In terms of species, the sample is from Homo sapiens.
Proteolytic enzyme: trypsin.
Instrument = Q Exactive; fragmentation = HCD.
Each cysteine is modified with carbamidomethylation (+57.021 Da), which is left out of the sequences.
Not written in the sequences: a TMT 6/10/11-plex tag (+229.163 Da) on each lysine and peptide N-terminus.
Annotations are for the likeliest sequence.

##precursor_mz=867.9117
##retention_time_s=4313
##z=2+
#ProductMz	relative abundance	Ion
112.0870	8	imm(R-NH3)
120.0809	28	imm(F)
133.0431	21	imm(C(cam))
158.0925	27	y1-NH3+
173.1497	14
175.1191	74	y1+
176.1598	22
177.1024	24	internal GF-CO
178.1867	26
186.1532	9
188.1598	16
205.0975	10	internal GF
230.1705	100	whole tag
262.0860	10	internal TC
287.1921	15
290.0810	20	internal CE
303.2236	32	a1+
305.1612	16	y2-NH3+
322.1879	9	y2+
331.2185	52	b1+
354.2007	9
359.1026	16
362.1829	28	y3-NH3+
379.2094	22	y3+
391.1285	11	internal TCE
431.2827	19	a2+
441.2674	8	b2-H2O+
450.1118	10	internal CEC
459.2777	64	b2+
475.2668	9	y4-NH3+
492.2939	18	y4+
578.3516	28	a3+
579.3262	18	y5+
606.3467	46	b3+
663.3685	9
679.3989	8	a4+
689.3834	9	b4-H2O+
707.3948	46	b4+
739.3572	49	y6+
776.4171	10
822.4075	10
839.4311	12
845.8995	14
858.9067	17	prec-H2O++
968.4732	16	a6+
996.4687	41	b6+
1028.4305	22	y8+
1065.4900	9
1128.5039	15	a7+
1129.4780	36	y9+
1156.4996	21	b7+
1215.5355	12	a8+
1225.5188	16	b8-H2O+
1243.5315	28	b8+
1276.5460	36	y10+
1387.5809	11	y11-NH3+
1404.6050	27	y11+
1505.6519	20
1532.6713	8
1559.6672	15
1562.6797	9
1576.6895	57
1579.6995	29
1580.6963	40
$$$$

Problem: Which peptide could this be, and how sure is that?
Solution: TQFTCECSIGFR
Certainty: secure, 99%